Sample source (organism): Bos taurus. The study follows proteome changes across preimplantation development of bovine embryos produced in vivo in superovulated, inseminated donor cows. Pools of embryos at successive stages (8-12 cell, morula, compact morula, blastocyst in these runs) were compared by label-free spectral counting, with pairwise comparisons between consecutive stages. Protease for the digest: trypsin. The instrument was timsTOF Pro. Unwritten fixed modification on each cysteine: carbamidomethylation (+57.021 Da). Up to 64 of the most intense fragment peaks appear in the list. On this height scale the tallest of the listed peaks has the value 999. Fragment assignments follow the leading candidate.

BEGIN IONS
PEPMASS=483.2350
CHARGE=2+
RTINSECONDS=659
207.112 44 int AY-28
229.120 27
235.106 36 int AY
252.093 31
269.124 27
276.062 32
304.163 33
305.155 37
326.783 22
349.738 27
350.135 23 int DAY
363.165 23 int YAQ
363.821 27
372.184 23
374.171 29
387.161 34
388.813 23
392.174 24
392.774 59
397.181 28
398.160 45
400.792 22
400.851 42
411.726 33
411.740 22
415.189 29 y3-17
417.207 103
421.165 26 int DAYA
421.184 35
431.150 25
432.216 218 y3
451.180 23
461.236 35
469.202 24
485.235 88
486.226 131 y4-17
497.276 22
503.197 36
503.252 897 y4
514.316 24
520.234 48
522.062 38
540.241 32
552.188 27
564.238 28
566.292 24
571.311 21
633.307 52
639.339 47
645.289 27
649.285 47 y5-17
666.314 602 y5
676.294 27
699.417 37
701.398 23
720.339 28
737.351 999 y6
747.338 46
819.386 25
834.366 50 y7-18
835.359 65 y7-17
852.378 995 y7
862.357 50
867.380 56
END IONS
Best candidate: LDAYAQER (prob. 0.99)
Intensity explained: 71%; Bonds covered: 5 of 7; Protein: Farnesyl pyrophosphate synthase (FDPS, Q8WMY2); Residues: 7-14; Taxon: Bos taurus; Neutral mass: 964.455 Da